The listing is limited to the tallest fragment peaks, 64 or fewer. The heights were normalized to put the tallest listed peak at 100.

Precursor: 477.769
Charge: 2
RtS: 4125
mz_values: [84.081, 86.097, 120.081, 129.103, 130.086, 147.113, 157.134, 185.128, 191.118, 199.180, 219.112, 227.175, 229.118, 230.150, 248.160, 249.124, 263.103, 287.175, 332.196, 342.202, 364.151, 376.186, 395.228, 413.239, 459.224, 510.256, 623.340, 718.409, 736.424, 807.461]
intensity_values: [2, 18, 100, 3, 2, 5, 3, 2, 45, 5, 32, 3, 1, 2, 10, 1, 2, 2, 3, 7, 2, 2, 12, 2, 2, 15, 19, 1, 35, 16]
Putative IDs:
- FALLDFTK (99%)
Modifications: none; Calculated mass: 953.5222 Da; Backbone bonds with an ion: 7 of 7; From protein: Glutamine synthetase (SMACR_07837, A0A8S8ZSJ5); Position in protein: 233-240; Precursor neutral mass: 953.523 Da; Peptide ends: one end was not made by the enzyme
Fragment matches: 147.113: y1; 248.160: y2; 395.228: y3; 510.256: y4; 623.340: y5; 736.424: y6; 807.461: y7; 219.112: b2; 332.196: b3; 129.103: y1-18; 130.086: y1-17; 230.150: y2-18; 718.409: y6-18; 191.118: a2; 157.134: internal-AL-28; 185.128: internal-AL; 199.180: internal-LL-28; 227.175: internal-LL; 229.118: internal-LD; 249.124: internal-FT; 263.103: internal-DF; 342.202: internal-LLD; 364.151: internal-DFT; 376.186: internal-LDF; 413.239: internal-ALLD; 84.081: K-17 immonium; 86.097: L/I immonium; 120.081: F immonium

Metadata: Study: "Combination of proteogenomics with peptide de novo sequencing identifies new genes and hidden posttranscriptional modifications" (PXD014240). Sample from Sordaria macrospora. Recorded for this sample: strain: R19027 (wild type); genotype: wild type; genome: PRJNA391581; material: mycelium; time: 7 days; medium: BMM liquid medium; method: trypsin digestion, pH 8. Digest: trypsin.